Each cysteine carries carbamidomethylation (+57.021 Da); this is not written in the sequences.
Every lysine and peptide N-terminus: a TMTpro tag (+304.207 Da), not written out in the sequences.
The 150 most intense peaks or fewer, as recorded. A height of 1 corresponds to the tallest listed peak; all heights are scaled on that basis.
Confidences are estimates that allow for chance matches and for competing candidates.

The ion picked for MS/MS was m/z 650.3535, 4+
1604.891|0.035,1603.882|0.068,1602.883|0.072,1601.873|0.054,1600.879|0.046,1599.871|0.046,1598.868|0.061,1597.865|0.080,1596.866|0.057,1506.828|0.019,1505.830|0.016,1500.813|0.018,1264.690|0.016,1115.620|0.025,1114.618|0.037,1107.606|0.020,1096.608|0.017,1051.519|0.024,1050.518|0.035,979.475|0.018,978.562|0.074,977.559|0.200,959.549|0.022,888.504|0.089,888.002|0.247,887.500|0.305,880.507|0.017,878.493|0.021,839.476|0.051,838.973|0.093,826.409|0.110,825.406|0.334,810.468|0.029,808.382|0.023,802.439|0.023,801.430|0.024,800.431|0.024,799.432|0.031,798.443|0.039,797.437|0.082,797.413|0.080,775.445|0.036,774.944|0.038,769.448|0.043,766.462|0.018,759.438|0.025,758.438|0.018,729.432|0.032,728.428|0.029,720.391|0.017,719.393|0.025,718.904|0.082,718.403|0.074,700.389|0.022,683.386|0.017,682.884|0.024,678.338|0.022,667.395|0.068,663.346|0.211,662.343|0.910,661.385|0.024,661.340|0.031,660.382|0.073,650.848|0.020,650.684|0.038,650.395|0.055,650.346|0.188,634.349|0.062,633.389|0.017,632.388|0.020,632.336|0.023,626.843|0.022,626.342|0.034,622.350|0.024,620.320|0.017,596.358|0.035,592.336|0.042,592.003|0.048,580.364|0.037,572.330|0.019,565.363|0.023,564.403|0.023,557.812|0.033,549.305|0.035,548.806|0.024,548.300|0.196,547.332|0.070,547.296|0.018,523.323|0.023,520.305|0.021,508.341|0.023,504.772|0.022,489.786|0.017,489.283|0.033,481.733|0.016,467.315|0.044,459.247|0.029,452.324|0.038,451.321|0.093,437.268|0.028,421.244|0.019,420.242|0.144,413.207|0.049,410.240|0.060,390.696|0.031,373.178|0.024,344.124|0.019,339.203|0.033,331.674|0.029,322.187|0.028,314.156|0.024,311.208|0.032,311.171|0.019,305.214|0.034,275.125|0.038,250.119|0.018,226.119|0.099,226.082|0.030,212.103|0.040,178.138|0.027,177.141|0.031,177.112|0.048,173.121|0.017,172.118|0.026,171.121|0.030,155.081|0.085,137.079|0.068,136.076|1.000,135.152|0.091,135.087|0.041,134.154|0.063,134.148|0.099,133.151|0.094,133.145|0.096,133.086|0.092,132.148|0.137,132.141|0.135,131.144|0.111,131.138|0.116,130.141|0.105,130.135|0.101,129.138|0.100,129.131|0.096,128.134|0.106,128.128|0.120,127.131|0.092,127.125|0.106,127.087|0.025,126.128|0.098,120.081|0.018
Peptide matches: none found
Neutral mass: 2597.385 Da

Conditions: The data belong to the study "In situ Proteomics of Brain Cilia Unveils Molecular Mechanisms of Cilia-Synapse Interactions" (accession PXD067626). Taxonomy: Mus musculus. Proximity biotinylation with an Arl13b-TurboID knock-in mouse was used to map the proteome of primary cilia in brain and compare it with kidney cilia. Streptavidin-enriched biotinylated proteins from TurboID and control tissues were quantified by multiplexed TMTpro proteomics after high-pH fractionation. Recorded for this sample: extract: streptavidin-enriched biotinylated proteins; fraction: fraction 4. Proteolysis was carried out with trypsin. The spectra were recorded with HCD fragmentation.